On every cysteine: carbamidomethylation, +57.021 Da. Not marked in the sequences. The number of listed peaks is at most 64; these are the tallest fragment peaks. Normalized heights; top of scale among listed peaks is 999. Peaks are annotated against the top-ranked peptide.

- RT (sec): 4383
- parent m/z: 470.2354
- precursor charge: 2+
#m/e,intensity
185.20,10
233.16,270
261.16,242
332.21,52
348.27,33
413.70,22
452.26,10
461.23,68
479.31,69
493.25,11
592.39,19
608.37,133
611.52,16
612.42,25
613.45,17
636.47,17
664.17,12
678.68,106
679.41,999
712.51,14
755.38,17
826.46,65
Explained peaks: 185.20 (y1); 348.27 (y2); 479.31 (y3); 608.37 (y4); 679.41 (y5); 826.46 (y6); 413.70 (y6++); 261.16 (b2); 332.21 (b3); 592.39 (b5); 755.38 (b6); 233.16 (a2)
Match: LFAEMYR[+10.0083] [0.99]
PTMs: a heavy SILAC label on R7
Calculated mass: 938.4559 Da
Precursor error: +0.3 ppm
Explained intensity: 87%
Bonds covered: 6 of 6
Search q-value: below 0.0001
Observed mass: 938.456 Da

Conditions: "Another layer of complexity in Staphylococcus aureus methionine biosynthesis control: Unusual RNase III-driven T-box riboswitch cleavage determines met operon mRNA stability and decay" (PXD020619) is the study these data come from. Sample species: Staphylococcus aureus subsp. aureus str. Newman. Cleaved with trypsin. Fragmentation method: CID. Fragment tolerance: 0.5 m/z.